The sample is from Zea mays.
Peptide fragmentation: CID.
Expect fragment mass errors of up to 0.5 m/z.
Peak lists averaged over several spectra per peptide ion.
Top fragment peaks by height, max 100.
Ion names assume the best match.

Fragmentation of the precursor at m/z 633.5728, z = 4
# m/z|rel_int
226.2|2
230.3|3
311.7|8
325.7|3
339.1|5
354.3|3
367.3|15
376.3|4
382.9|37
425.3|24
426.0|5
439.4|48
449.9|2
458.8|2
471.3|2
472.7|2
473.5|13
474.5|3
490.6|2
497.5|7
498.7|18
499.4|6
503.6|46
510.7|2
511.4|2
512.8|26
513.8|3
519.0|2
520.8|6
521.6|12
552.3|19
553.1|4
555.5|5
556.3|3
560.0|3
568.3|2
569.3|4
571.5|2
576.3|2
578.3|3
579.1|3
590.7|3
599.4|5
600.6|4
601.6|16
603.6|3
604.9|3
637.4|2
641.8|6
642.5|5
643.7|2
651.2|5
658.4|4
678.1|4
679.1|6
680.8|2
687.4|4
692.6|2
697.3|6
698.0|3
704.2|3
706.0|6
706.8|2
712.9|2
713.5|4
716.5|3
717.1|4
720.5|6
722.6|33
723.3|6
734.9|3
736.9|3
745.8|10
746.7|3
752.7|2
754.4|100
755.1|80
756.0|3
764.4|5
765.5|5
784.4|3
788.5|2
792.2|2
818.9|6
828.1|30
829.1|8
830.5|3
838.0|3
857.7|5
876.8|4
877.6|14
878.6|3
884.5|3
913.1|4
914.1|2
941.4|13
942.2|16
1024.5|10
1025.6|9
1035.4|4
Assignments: 376.3 = y1+ +K[+229.1629]; 473.5 = y2+ +P; 720.5 = y4+ +SC[+57.0215]; 857.7 = y5+ +H; 754.4 = y10++; 503.6 = y10+++; 828.1 = y11++ +F; 722.6 = y16+++; 367.3 = b1+ +[+229.1629]-H; 764.4 = b5+; 382.9 = b5++; 877.6 = b6+ +L; 439.4 = b6++; 1024.5 = b7+ +F; 512.8 = b7++; 552.3 = b8-H2O++ or y11+++; 745.8 = y10-H2O++ or y10-NH3++; 941.4 = y14++ or b14-H2O++; 474.5 = y2+ M+1; 878.6 = b6+ M+1; 1025.6 = b7+ M+1
Proposed peptide: [+229.1629]-HPWGGLFPQFYDHSC[+57.0215]PK[+229.1629]
P(correct): 0.99
Molecular formula: C114[13C]8H169N27[15N]2O28S; Theoretical neutral mass: 2530.2622 Da; Share of listed intensity explained: 51%; Stretches of unproven order: P2-G5, P8-D12, S14-C15